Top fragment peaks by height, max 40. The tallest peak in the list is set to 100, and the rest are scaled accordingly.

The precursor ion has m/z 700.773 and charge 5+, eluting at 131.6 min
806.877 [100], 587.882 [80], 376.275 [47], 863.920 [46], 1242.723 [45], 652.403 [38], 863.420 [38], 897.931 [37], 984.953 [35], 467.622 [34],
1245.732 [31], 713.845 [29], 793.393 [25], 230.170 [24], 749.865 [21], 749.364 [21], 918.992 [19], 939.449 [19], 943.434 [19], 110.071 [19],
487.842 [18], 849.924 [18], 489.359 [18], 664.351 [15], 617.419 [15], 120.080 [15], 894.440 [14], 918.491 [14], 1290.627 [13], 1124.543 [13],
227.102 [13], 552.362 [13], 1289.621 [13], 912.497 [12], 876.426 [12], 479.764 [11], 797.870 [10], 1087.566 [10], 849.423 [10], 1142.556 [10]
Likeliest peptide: (+229.16)-EFSAETFTFHADLC(+57.02)TLPEAEK(+229.16)QIK(+229.16) 99%
Mods: a TMT 6/10/11-plex tag on the N-terminus, carbamidomethylation on C14, a TMT 6/10/11-plex tag on K21 and a TMT 6/10/11-plex tag on K24; Monoisotopic mass: 3498.8313 Da; Bond coverage: 18 of 23; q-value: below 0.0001; Measured neutral mass: 3498.829 Da; Order taken from the database: E1-A4, F7-T8, T15-L16
Peaks accounted for: 110.071 [imm. H]; 120.080 [imm. F]; 227.102 [int. PE]; 230.170 [intact tag]; 376.275 [y1]; 467.622 [y8+++]; 487.842 [y4++]; 489.359 [y2]; 552.362 [y5++]; 587.882 [y6++]; 617.419 [y3]; 652.403 [y7++]; 664.351 [b4]; 713.845 [b10++]; 749.364 [b11++]; 749.865 [b11++ iso1]; 793.393 [b5]; 797.870 [b12-H2O++]; 806.877 [b12++]; 863.420 [b13++]; 863.920 [b13++ iso1]; 876.426 [b6-H2O]; 894.440 [b6]; 912.497 [int. PEAEK(+229.16)Q]; 943.434 [b14++]; 984.953 [b15-H2O++]; 1124.543 [b8-H2O]; 1142.556 [b8]; 1289.621 [b9]; 1290.627 [b9 iso1]

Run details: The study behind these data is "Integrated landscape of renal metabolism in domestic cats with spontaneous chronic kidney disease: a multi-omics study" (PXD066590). The sample was sourced from Felis catus. Sample details: material: kidney medulla. The proteins had been digested by trypsin. Instrument = Orbitrap Fusion Lumos.